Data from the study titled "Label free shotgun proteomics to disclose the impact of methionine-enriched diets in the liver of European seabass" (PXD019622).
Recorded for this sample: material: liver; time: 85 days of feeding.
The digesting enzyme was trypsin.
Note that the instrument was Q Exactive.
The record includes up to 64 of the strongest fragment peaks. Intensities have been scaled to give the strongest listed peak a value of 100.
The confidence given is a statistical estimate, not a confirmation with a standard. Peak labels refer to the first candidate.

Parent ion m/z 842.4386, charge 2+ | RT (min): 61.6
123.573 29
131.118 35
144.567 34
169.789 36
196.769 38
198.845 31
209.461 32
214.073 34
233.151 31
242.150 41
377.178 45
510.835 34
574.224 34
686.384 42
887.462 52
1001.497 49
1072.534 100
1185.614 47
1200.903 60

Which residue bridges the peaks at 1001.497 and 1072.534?
A difference of 71.037 is observed; it matches alanine (A), residue mass 71.037.

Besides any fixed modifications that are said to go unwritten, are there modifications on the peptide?
No modification to report.

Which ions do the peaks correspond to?
- 242.150: b2
- 377.178: y3
- 686.384: y6
- 887.462: y8
- 1001.497: y9
- 1072.534: y10
- 1185.614: y11

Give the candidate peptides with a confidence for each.
IQQEIANSNPLVSDR (prob. 99%)